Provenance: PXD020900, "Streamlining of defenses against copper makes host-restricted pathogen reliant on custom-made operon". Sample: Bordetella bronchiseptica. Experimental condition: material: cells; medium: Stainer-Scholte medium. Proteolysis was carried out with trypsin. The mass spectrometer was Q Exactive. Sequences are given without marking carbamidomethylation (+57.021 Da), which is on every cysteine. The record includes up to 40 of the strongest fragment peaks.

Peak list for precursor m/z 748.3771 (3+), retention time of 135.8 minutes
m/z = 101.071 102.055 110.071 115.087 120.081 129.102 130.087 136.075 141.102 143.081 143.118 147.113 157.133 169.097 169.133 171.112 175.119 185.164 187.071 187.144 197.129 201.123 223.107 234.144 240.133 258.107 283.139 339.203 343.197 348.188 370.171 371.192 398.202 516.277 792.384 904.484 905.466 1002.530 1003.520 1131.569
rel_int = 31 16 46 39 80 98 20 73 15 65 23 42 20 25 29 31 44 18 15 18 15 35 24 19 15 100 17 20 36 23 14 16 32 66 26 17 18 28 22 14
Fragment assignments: 147.11 = y1, 234.14 = y2, 348.19 = y3, 516.28 = y5, 792.38 = y7, 905.47 = y8, 1002.53 = y9, 1131.57 = y10, 143.08 = b2, 258.11 = b3, 371.19 = b4, 129.10 = y1-H2O, 130.09 = y1-NH3, 115.09 = a2, 343.20 = a4, 141.10 = PA-CO internal, 143.12 = VA-CO internal, 169.10 = PA internal, 171.11 = VA internal, 187.07 = AD internal, 283.14 = PAN internal, 370.17 = PANS internal, 398.20 = PGDK internal, 102.06 = immonium E, 120.08 = immonium F
Peptide call: AADIVASSPGDKEPLFEPANSK
Certainty: 99%
Mods: none | Calculated monoisotopic mass: 2242.1117 Da | Mass error: -1.0 ppm | Backbone bonds with an ion: 11 of 21 | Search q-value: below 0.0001 | Protein's organism: Bordetella bronchiseptica | Order taken from the database: V5-K12, F16-E17, P18-A19